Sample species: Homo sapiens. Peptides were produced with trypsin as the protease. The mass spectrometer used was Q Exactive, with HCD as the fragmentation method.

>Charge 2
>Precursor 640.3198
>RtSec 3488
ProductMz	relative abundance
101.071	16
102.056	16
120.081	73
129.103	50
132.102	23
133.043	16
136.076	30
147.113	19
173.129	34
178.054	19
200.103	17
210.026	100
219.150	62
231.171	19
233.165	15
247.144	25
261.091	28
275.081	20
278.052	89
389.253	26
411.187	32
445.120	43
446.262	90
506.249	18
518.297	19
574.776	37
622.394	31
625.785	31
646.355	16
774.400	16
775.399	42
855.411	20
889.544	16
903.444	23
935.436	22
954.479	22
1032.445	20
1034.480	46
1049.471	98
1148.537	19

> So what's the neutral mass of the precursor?
1278.625 Da, obtained as 2 × (m/z − 1.00728).

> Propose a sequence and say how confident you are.
KFLEQEC[Carbamidomethyl]NVL, confident

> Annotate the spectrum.
132.10 -> y1; 231.17 -> y2; 389.25 -> b3; 518.30 -> b4; 646.36 -> b5; 775.40 -> b6; 935.44 -> b7; 1049.47 -> b8; 1148.54 -> b9; 574.78 -> b9 2+; 1032.45 -> b8-NH3; 101.07 -> imm. Q; 102.06 -> imm. E; 120.08 -> imm. F; 133.04 -> imm. C(cam)

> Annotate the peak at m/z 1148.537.
Ion: b9. m/z: 1148.537. Corresponds to the first 9 residues (KFLEQECNV), charge 1+.

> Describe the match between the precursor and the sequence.
Theoretical m/z 640.3212; mass error -2.2 ppm.